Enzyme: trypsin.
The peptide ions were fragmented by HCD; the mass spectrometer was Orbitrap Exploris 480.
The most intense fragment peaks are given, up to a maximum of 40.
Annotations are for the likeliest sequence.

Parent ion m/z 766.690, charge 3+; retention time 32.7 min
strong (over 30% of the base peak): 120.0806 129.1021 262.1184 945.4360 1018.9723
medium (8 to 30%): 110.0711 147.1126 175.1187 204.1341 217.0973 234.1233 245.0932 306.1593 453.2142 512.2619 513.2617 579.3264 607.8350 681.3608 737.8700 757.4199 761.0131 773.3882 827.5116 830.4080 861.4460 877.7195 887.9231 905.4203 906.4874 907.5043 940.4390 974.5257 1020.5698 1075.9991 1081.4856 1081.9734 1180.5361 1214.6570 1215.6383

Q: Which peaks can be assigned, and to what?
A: {"175.1187": "y1", "306.1593": "y2", "905.4203": "y7", "453.2142": "y7^2", "737.8700": "y11^2", "773.3882": "y12^2", "830.4080": "y13^2", "887.9231": "y14^2", "945.4360": "y15^2", "1018.9723": "y16^2", "1075.9991": "y17^2", "262.1184": "b2", "245.0932": "b2-NH3", "234.1233": "a2", "761.0131": "p-NH3^3", "110.0711": "imm H", "120.0806": "imm F"}

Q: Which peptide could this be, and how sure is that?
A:
1) FNFDDNALYRHPEIMEMR [99%]

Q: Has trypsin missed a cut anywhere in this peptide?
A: Yes: after R10 (1 in all).

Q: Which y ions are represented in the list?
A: y1, y2, y7, y11, y12, y13, y14, y15, y16 and y17.

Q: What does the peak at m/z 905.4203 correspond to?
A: m/z 905.4203 is identified as y7, representing the last 7 residues (PEIMEMR), charge 1+.